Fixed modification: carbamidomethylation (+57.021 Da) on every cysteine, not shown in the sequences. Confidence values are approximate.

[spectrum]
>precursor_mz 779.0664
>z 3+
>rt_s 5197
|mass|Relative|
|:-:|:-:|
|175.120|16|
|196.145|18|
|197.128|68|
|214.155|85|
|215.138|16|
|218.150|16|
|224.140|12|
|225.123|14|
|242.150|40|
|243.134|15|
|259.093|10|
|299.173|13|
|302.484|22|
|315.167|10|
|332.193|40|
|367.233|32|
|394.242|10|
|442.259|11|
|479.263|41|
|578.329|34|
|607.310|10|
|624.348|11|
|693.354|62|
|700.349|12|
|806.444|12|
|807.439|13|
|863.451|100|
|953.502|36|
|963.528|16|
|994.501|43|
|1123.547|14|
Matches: {"QLGITEKAEIEEMGIDVFNAK": 0.99}
Mods: none
Precursor error: -0.1 ppm
Intensity explained: 81%
Backbone bonds with an ion: 11 of 20
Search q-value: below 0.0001
Precursor neutral mass: 2334.177 Da
Assigned peaks: 197.128 -> internal IT-H2O, 214.155 -> a2, 215.138 -> internal IT, 218.150 -> y2, 224.140 -> b2-H2O, 225.123 -> b2-NH3, 242.150 -> b2, 243.134 -> internal EI, 259.093 -> internal EE, 299.173 -> b3, 315.167 -> y3-NH3, 332.193 -> y3, 394.242 -> b4-H2O, 479.263 -> y4, 578.329 -> y5, 693.354 -> y6, 806.444 -> y7, 863.451 -> y8, 953.502 -> b9-NH3, 994.501 -> y9, 1123.547 -> y10

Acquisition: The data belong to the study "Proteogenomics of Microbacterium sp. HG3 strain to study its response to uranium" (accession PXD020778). The sample originates from Microbacterium sp. Sample details: strain: HG3. Proteins were proteolysed with trypsin. Spectra from Q Exactive HF.